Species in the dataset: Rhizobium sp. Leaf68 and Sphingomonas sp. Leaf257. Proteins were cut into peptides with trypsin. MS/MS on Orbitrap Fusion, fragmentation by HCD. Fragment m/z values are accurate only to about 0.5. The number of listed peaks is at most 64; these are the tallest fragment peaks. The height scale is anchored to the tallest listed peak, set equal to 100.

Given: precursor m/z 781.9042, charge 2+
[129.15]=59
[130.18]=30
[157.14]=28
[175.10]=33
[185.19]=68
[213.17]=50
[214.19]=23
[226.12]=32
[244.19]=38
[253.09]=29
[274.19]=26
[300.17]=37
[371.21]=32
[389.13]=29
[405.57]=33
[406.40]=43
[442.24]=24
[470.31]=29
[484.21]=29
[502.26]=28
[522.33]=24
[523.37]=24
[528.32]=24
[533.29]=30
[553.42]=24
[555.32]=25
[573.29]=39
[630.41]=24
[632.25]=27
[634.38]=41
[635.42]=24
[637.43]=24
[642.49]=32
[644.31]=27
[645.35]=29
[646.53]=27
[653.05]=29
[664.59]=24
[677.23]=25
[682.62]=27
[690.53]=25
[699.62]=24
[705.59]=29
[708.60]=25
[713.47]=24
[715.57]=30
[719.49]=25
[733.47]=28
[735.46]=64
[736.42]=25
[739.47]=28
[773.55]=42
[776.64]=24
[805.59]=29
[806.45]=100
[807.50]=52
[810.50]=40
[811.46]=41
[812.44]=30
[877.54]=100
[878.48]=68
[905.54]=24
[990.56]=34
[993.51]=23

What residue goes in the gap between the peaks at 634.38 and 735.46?
The distance between the peaks is 101.08, which fits the residue mass of threonine (T), 101.05.

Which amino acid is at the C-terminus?
The residue is arginine (R).

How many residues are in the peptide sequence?
16 residues in total.

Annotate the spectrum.
175.10 is y1, 389.13 is y3, 533.29 is y5, 634.38 is y6, 735.46 is y7, 806.45 is y8, 877.54 is y9, 990.56 is y10, 185.19 is b2, 300.17 is b3, 502.26 is b5, 573.29 is b6, 484.21 is b5-H2O, 555.32 is b6-H2O, 739.47 is b8-H2O, 157.14 is a2 or y1-H2O, 736.42 is y7 13C, 807.50 is y8 13C, 878.48 is y9 13C

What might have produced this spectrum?
LADSDALAATTSGTIR
Estimated probability: 99%

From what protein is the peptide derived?
Translocation and assembly module TamB C-terminal domain-containing protein (NS258_05840, A0A147JAN9, Sphingomonas sanguinis), residues 1098 to 1113 (not unique: other genes encoding it, 4).

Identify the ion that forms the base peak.
m/z 877.54 is identified as y9, representing the last 9 residues (AATTSGTIR), charge 1+.